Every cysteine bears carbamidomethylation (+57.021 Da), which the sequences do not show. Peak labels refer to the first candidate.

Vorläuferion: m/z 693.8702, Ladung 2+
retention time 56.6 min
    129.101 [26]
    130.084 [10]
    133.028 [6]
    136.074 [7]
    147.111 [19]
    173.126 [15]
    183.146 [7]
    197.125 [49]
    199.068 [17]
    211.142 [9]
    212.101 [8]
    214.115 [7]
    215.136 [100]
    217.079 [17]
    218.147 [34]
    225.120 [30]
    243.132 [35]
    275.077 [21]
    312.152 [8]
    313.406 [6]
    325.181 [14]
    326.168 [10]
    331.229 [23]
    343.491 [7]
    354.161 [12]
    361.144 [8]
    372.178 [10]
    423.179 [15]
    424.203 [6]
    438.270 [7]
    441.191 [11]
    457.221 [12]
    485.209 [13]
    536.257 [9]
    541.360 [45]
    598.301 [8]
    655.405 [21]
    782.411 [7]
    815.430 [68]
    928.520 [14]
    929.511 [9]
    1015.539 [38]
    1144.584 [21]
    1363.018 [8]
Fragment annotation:
129.101 → y1-H2O
130.084 → y1-NH3
147.111 → y1
183.146 → internal PI-CO
199.068 → internal ES-H2O
211.142 → internal PI
212.101 → internal NP
215.136 → a2
217.079 → internal ES
218.147 → y2
225.120 → b2-H2O
243.132 → b2
275.077 → internal CN
325.181 → internal NPI
331.229 → y3
354.161 → b3-H2O
441.191 → b4-H2O
485.209 → internal ICNP
541.360 → y5
655.405 → y6
815.430 → y7
928.520 → y8
1015.539 → y9
1144.584 → y10
Peptide candidates:
* ELESICNPIIAK, 0.99
Modifications: only the fixed ones
Molecular formula: C60H103N15O20S
Calculated mass: 1385.7225 Da
Intensity explained: 74%
Neutral mass: 1385.726 Da

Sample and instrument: Origin (species): Arabidopsis thaliana. The protein sample was treated with trypsin for digestion. Instrument and fragmentation method: Orbitrap Exploris 480, HCD.